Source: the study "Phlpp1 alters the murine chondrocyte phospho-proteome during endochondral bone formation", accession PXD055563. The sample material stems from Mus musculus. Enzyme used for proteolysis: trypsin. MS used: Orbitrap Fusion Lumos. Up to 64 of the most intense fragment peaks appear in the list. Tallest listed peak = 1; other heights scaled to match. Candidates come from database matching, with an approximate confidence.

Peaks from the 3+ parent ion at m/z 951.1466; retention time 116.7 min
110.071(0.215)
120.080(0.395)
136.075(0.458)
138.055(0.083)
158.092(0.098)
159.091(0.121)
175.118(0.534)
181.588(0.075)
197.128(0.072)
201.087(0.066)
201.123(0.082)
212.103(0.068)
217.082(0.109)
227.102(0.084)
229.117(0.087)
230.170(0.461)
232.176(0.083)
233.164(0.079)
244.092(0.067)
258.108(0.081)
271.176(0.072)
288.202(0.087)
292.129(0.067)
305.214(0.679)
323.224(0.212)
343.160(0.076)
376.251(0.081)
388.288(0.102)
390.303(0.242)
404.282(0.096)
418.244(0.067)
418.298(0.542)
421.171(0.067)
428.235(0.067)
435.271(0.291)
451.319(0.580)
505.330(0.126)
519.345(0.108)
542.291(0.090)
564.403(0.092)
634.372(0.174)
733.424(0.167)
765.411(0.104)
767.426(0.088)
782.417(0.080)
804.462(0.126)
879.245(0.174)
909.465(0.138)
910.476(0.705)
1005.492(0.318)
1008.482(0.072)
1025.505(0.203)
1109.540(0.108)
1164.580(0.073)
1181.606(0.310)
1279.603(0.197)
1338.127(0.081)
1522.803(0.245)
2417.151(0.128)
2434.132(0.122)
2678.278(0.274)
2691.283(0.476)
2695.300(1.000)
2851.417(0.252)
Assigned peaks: 175.12 (y1 +R), 288.20 (y2 +L), 435.27 (y3 +F), 782.42 (y6 +FAE), 910.48 (y8 +GA), 1025.51 (y9 +D), 1181.61 (y10 +R), 1522.80 (y13 +LLD), 1109.54 (y19++), 2434.13 (y21 +SE), 418.30 (b1 +(+304.21)-I), 505.33 (b2 +S), 634.37 (b3 +E), 765.41 (b4 +M), 909.47 (b6 +GS), 2417.15 (b19), 158.09 (y1-NH3), 271.18 (y2-NH3), 418.24 (y3-NH3), 1008.48 (y9-NH3), 1164.58 (y10-NH3), 1279.60 (y11-NH3), 390.30 (a1), 2851.42 (precursor), 201.09 (int. AE), 201.12 (int. LD-CO), 217.08 (int. SE), 229.12 (int. LD), 244.09 (int. DGA), 258.11 (int. QE), 292.13 (int. YQ), 421.17 (int. YQE), 120.08 (F immonium), 136.08 (Y immonium), 305.21 (tag ion)
Ranked matches:
- (+304.21)-ISEMGSYQELLDRDGAFAEFLR	99%
Elemental formula: C120[13C]7H196N30[15N]2O40S
Error: -0.1 ppm
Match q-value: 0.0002
Organism: Mus musculus
Neutral mass: 2850.418 Da